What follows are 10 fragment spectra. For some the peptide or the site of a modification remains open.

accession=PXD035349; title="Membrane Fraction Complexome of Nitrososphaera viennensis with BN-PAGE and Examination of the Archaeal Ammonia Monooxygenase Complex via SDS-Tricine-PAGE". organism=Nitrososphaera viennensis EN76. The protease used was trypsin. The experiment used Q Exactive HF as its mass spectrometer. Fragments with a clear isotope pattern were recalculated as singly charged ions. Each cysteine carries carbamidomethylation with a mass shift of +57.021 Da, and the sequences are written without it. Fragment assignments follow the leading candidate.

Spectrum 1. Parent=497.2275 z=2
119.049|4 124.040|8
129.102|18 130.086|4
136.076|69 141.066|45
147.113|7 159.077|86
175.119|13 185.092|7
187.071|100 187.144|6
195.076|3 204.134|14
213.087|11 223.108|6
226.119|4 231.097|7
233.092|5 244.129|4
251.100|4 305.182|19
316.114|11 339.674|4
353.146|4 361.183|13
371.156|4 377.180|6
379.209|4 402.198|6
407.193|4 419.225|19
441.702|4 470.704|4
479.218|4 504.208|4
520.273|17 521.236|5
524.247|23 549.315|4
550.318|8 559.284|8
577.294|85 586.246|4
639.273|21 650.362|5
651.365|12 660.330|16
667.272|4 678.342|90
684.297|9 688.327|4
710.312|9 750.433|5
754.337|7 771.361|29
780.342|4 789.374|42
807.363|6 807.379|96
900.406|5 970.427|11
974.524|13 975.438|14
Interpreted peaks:
* 147.113 = y1
* 204.134 = y2
* 305.182 = y3
* 419.225 = y4
* 520.273 = y5
* 577.294 = y6
* 678.342 = y7
* 339.674 = y7 2+
* 807.379 = y8
* 187.071 = b2
* 316.114 = b3
* 129.102 = y1-H2O
* 130.086 = y1-NH3
* 402.198 = y4-NH3
* 559.284 = y6-H2O
* 660.330 = y7-H2O
* 789.374 = y8-H2O
* 159.077 = a2
* 213.087 = ET-H2O internal
* 231.097 = ET internal
Candidate: GEETGTNTGK
Assignment confidence: 0.99
Next best: none in contention
Molecular formula: C38H64N12O19; Bond coverage: 8 of 9; From protein: Uncharacterized protein (NVIE_016740, A0A060HS03); Specificity: one end was not made by the enzyme

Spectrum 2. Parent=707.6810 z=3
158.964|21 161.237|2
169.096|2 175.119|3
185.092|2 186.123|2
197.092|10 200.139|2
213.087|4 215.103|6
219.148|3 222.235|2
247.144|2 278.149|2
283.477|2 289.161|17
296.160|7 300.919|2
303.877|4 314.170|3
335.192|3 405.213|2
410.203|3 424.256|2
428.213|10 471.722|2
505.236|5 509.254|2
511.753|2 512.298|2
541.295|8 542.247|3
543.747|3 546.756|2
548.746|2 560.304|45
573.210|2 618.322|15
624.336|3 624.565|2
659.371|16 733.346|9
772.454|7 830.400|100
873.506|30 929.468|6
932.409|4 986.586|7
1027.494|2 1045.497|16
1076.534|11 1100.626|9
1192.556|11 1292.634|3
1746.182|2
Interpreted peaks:
* 175.119 = y1
* 289.161 = y2
* 505.236 = y4
* 618.322 = y5
* 733.346 = y6
* 830.400 = y7
* 929.468 = y8
* 1076.534 = y9
* 405.213 = b3
* 932.409 = b9
* 1045.497 = b10
* 1192.556 = b11
* 185.092 = ET(-h2o)-CO internal
* 213.087 = ET(-h2o) internal
* 219.148 = FV-CO internal
* 247.144 = FV internal
* 542.247 = PDITD internal
Candidate: FKET(-h2o)GDNTGIFVPDITDNR
Assignment confidence: 0.30
Next best: FKETGDNT(-h2o)GIFVPDITDNR - 0.30; FKETGD(-h2o)NTGIFVPDITDNR - 0.20
From protein: Uncharacterized protein (NVIE_016740, A0A060HS03)

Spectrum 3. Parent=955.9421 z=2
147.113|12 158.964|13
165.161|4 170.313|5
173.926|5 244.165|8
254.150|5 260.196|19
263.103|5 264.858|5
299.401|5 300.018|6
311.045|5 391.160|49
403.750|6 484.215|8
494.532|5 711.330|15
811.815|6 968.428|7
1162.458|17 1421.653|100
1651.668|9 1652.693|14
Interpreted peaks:
* 147.113 = y1
* 260.196 = y2
* 968.428 = y8
* 1421.653 = y13
* 711.330 = y13 2+
* 263.103 = b2
* 391.160 = b3
Candidate: FDQVPVAADGSYTYDLK, carrying a sodium ion in place of a proton (+21.982 Da) at an undetermined site
Assignment confidence: 0.40
Next best: none in contention

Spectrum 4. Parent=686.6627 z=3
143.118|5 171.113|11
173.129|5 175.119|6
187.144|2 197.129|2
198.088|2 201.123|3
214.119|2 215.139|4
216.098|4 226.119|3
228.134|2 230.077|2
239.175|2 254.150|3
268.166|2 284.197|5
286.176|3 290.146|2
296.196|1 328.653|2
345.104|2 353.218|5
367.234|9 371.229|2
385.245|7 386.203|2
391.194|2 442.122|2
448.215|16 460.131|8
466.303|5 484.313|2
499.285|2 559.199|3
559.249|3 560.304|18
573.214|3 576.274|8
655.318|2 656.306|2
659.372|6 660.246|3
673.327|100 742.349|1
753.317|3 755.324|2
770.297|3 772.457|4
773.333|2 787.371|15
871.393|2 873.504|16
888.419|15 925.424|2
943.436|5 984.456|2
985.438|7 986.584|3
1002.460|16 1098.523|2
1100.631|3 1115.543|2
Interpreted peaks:
* 175.119 = y1
* 290.146 = y2
* 391.194 = y3
* 448.215 = y4
* 576.274 = y5
* 673.327 = y6
* 787.371 = y7
* 888.419 = y8
* 1002.460 = y9
* 1115.543 = y10
* 171.113 = b2
* 284.197 = b3
* 385.245 = b4
* 484.313 = b5
* 943.436 = b9
* 216.098 = y4-NH3 2+
* 559.249 = y5-NH3
* 655.318 = y6-H2O
* 656.306 = y6-NH3
* 328.653 = y6-NH3 2+
* 871.393 = y8-NH3
* 984.456 = y9-H2O
* 985.438 = y9-NH3
* 1098.523 = y10-NH3
* 367.234 = b4-H2O
* 466.303 = b5-H2O
* 925.424 = b9-H2O
* 143.118 = a2
* 173.129 = TV-CO internal
* 187.144 = IT-CO internal
* 197.129 = IT-H2O internal
* 201.123 = TV internal
* 214.119 = VN internal
* 215.139 = IT internal
* 226.119 = PQ internal
* 228.134 = LN internal
* 230.077 = ND internal
* 268.166 = AIT-H2O internal
* 286.176 = AIT internal
* 345.104 = NDN(deam) internal
* 460.131 = NDN(deam)D internal
Candidate: VAITVNDN(deam)DLNTNPQGTDR
Assignment confidence: 0.50
Next best: VAITVN(deam)DNDLNTNPQGTDR - 0.45
From protein: Uncharacterized protein (NVIE_016740, A0A060HS03)

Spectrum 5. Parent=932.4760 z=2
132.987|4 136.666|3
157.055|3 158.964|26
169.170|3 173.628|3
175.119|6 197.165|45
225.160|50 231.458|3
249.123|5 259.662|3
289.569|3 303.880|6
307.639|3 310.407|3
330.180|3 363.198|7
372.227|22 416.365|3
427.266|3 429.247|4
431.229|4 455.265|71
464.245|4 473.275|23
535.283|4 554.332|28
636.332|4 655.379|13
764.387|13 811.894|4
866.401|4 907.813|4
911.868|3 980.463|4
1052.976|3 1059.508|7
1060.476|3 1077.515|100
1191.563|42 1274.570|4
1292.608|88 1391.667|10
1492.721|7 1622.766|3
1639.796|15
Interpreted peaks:
* 175.119 = y1
* 363.198 = y3
* 464.245 = y4
* 535.283 = y5
* 636.332 = y6
* 764.387 = y7
* 980.463 = y9
* 1077.515 = y10
* 1191.563 = y11
* 1292.608 = y12
* 1391.667 = y13
* 1492.721 = y14
* 1639.796 = y15
* 225.160 = b2
* 372.227 = b3
* 473.275 = b4
* 1059.508 = y10-H2O
* 1622.766 = y15-NH3
* 455.265 = b4-H2O
* 554.332 = b5-H2O
* 655.379 = b6-H2O
* 197.165 = a2
* 249.123 = FT internal
Candidate: (+26)-VVFTVTNPTDQTATTSR
Assignment confidence: 0.85
Next best: none in contention
Bond coverage: 13 of 16; From protein: Late embryogenesis abundant protein LEA-2 subgroup domain-containing protein (NVIE_013120, A0A060HQV1)

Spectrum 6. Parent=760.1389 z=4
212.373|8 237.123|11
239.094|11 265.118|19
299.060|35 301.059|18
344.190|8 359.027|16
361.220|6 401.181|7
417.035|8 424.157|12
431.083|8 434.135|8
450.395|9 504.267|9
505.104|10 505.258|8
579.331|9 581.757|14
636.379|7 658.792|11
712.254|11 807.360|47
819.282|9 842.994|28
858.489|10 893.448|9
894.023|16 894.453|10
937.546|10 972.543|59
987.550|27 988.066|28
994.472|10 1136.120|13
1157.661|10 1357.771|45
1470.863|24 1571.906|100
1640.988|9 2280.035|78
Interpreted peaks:
* 361.220 = y3
* 972.543 = y9
* 1157.661 = y11
* 579.331 = y11 2+
* 1357.771 = y13
* 1470.863 = y14
* 1571.906 = y15
* 842.994 = y16 2+
* 987.550 = y19 2+
* 265.118 = b2
* 344.190 = y3-NH3
* 237.123 = a2
Candidate: YTDN(deam)GESPAQTSTITISIGKPGKSIEVSR
Assignment confidence: 0.70
Next best: YTDNGESPAQ(deam)TSTITISIGKPGKSIEVSR - 0.20
From protein: Uncharacterized protein (NVIE_016740, A0A060HS03)

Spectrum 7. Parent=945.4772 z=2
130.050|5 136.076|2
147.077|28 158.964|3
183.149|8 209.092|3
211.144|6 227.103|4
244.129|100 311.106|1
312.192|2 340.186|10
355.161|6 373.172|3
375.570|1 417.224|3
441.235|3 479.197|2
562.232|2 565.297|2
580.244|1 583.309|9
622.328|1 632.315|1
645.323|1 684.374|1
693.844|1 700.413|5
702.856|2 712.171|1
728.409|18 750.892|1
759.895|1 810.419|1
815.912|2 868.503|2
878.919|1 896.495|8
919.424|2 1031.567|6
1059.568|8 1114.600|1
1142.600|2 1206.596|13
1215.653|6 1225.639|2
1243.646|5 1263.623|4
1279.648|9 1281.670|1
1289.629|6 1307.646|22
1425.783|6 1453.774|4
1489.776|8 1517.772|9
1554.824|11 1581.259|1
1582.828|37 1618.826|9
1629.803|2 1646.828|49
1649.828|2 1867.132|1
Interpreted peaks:
* 147.077 = y1
* 244.129 = y2
* 373.172 = y3
* 583.309 = y5
* 417.224 = b3
* 728.409 = b6
* 896.495 = b8
* 1059.568 = b9
* 1206.596 = b10
* 1307.646 = b11
* 702.856 = b12 2+
* 1517.772 = b13
* 1646.828 = b14
* 130.050 = y1-NH3
* 227.103 = y2-NH3
* 355.161 = y3-H2O
* 565.297 = y5-H2O
* 1142.600 = b10-CH4SO
* 1243.646 = b11-CH4SO
* 1289.629 = b11-H2O
* 645.323 = b11-H2O 2+
* 693.844 = b12-H2O 2+
* 1582.828 = b14-CH4SO
* 700.413 = a6
* 868.503 = a8
* 1031.567 = a9
* 1279.648 = a11
* 1618.826 = a14
* 183.149 = LP-CO internal
* 211.144 = LP internal
* 311.106 = YM(ox) internal
* 312.192 = PTL internal
* 340.186 = PIE internal
* 441.235 = TPIE internal
* 479.197 = PAYM(ox) internal
* 580.244 = PAYM(ox)T internal
* 136.076 = imm(Y)
Candidate: YPRPTLPAYM(ox)TPIEPQ
Assignment confidence: 0.99
Next best: none in contention
Molecular formula: C87H132N20O25S; Bond coverage: 10 of 15; From protein: Ammonia-monooxygenase subunit A (amoA, F4N9Y5); Specificity: one end was not made by the enzyme

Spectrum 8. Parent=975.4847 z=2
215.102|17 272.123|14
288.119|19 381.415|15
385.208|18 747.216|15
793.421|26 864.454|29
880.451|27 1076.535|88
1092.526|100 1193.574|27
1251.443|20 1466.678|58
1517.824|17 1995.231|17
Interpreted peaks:
* 793.421 = y7
* 864.454 = y8
* 1092.526 = y10
* 1193.574 = y11
* 1466.678 = y13
* 215.102 = b2
* 272.123 = DVG internal
* 385.208 = DVGL internal
Candidate: VDVGLSWTP(ox)DAPGTYTVR
Assignment confidence: 0.30
Next best: VDVGLSWTPDAP(ox)GTYTVR - 0.05

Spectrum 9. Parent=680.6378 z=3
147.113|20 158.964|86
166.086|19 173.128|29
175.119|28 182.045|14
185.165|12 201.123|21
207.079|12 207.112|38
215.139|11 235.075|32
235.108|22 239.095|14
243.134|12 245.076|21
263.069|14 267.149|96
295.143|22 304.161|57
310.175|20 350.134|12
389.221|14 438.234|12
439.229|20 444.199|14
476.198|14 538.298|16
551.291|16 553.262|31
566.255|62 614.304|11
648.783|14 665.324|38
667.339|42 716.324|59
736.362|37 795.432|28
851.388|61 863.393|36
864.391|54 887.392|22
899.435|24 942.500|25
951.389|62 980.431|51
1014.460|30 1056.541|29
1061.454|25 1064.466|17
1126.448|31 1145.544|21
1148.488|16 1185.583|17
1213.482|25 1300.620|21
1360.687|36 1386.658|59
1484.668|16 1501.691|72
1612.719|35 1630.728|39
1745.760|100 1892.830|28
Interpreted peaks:
* 175.119 = y1
* 439.229 = y3
* 538.298 = y4
* 667.339 = y5
* 795.432 = y6
* 942.500 = y7
* 1056.541 = y8
* 1185.583 = y9
* 1300.620 = y10
* 1501.691 = y12
* 1630.728 = y13
* 1745.760 = y14
* 1892.830 = y15
* 295.143 = b2
* 389.221 = y6-H2O 2+
* 1484.668 = y12-NH3
* 1612.719 = y13-H2O
* 267.149 = a2
Candidate: FFDENSN(deam)ENFKEVTYR
Assignment confidence: 0.65
Next best: FFDEN(deam)SNENFKEVTYR - 0.30
From protein: Uncharacterized protein (NVIE_028080, A0A060HKP0)

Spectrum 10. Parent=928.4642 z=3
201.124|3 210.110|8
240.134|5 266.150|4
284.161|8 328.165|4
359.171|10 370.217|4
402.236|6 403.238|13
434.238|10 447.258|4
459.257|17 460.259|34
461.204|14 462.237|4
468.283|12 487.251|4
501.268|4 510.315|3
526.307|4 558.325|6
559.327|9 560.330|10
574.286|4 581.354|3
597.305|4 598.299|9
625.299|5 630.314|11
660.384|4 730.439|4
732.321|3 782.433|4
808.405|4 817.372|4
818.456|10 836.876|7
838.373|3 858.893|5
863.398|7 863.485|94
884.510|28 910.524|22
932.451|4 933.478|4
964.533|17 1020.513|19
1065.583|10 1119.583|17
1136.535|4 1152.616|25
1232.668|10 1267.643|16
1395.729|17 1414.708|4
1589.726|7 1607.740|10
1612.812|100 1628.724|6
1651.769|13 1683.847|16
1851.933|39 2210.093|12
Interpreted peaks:
* 510.315 = y4
* 581.354 = y5
* 863.485 = y8
* 964.533 = y9
* 1065.583 = y10
* 1152.616 = y11
* 1267.643 = y12
* 1414.708 = y13
* 1612.812 = y15
* 1683.847 = y16
* 1851.933 = y18
* 2210.093 = y21
* 201.124 = b2
* 487.251 = b5
* 574.286 = b6
* 932.451 = b9
* 284.161 = b3-H2O
* 459.257 = a5
* 240.134 = PAA internal
* 359.171 = PFN internal
* 461.204 = PTFD internal
* 598.299 = PFNPAA internal
Candidate: VTTANSPFNPAAPTFDSTTPANAHVVR
Assignment confidence: 0.99
Next best: none in contention
Molecular formula: C122H187N35O40; Bond coverage: 14 of 26; From protein: Uncharacterized protein (NVIE_016740, A0A060HS03); Specificity: one end was not made by the enzyme